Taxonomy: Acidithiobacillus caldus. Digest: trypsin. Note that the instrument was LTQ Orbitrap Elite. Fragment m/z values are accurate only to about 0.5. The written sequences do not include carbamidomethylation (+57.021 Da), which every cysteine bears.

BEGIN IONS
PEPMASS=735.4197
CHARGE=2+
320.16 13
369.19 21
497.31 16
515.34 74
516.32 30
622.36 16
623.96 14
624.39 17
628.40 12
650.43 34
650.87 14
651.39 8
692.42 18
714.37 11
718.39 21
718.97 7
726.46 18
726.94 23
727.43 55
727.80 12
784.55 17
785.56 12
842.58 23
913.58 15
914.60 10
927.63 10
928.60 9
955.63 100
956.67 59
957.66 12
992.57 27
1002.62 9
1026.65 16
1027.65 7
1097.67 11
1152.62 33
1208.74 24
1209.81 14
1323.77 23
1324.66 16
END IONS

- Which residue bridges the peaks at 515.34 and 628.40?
  A gap of 113.06 fits leucine or isoleucine (L/I), residue mass 113.08.

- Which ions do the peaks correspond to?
  * 515.34 = y5
* 628.40 = y6
* 784.55 = y7
* 913.58 = y8
* 1026.65 = y9
* 1097.67 = y10
* 650.43 = y12++
* 842.58 = b8
* 955.63 = b9
* 1208.74 = b12
* 1323.77 = b13
* 497.31 = y5-H2O
* 927.63 = a9
* 726.46 = prec-H2O++
* 516.32 = y5 isotope
* 914.60 = y8 isotope
* 956.67 = b9 isotope
* 1027.65 = y9 isotope
* 1209.81 = b12 isotope
* 1324.66 = b13 isotope

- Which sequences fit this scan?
  1) AVTTALERIPGVDK (confidence 0.99)

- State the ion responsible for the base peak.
  At m/z 955.63: b9, corresponding to the first 9 residues (AVTTALERI), charge 1+.